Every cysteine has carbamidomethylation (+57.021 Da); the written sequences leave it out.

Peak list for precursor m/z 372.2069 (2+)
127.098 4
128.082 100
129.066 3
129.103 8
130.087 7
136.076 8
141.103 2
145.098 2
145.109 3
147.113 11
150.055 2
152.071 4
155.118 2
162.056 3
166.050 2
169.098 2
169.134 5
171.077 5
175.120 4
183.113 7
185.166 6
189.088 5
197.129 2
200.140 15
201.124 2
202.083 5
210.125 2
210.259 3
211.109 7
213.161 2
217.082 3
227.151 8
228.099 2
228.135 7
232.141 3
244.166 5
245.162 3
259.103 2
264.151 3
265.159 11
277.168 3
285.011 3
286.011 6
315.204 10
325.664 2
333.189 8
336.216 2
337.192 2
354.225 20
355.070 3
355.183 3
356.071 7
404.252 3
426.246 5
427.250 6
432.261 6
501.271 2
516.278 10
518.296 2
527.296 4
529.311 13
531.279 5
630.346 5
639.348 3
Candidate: NLSNPAK, probability 0.85; anything else, probability 0.15
Modified residues: none
Molecular formula: C31H54N10O11
Monoisotopic mass: 742.3974 Da
Precursor error: +2.5 ppm
Matched intensity: 19%
Bonds covered: 3 of 6
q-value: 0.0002
Taxon: Homo sapiens
Residues whose order the peaks leave open: N1-L2, S3-N4, P5-A6
Matched peaks:
200.140 → a2
147.113 → y1
315.204 → y3
516.278 → y5
129.103 → y1-18
228.135 → b2
211.109 → b2-17
130.087 → y1-17
201.124 → y2-17
210.125 → b2-18

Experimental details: Sample: Homo sapiens. Proteins were subjected to digestion with trypsin. Fragmentation: HCD; instrument: LTQ Orbitrap.